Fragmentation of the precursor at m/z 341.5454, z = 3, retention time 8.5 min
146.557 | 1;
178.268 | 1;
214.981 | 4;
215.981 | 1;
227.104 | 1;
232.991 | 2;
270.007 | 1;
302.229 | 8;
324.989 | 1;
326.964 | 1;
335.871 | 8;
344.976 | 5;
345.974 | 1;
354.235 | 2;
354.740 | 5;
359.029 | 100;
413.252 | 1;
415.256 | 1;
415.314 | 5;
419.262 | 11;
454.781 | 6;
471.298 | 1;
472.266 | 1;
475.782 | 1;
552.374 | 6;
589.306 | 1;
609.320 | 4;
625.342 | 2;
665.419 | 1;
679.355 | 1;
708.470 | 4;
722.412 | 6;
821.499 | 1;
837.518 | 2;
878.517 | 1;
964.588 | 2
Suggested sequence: KRLHREAL [firm, 99%]
Molecular formula: C44H79N17O11
Intensity explained: 34%
Bonds covered: 7 of 7
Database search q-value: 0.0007
Organism: Homo sapiens
Order not fixed by the main ion series: none
Annotated peaks: 625.342: y5, 472.266: z4, 609.320: z5, 722.412: z6, 878.517: z7, 302.229: c2, 415.314: c3, 552.374: c4, 708.470: c5, 354.740: c5 2+, 837.518: c6, 419.262: c6 2+, 454.781: c7 2+, 335.871: p-NH3 3+

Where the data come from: Source species: Homo sapiens. Experimental condition: clinical group: acute myeloid leukemia; extract: HLA-bound peptides (immunoprecipitation). Sample preparation did not include digestion with a protease. The method of fragmentation was EThcD.